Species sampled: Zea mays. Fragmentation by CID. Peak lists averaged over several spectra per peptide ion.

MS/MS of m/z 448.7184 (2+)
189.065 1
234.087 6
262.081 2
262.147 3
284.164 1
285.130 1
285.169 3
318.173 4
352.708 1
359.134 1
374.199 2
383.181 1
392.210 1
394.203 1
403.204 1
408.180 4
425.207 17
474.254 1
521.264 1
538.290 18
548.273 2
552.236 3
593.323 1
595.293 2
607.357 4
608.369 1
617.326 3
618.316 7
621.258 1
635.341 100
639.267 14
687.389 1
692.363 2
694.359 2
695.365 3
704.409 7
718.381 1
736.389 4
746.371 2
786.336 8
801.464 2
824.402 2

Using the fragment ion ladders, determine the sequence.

The precursor at m/z 448.7184, charge 2+, has a neutral mass of 895.422 Da.

Series: y; read from: C-terminus; start: water plus a proton (19.018):
y2 262.147: +243.129 = possibly D + K, or R + S (order not shown)
y3 425.207: +163.060 = Y
y4 538.290: +113.083 = L/I
y5 635.341: +97.051 = P
y6 736.389: +101.048 = T
Last y -> MH+ (whole peptide): 160.04 = possibly C + G (order not shown)

We read the b series from the N-terminus, starting from a proton (1.007):
b2 262.081: +261.074 = possibly M(+15.99) + N (order not shown)
b3 359.134: +97.053 = P

Partial sequence: (160.04 Da)TPLY(243.129 Da). Mass does not tell L from I, so L stands for either.

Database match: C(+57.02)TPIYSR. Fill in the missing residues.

160.04: C(+57.02), 160.031 by calculation
243.129: SR, 243.133 by calculation
Whole peptide: calculated 895.422 Da, measured 895.422.

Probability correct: 0.99
Fragment assignments:
y2: 262.147
y3: 425.207
y4: 538.290
y5: 635.341
y5++: 318.173
y6: 736.389
b2: 262.081
b3: 359.134
y3-NH3: 408.180
y4-NH3: 521.264
y5-H2O: 617.326
y5-NH3: 618.316
y6-H2O: 718.381
a2: 234.087
internal PIY: 374.199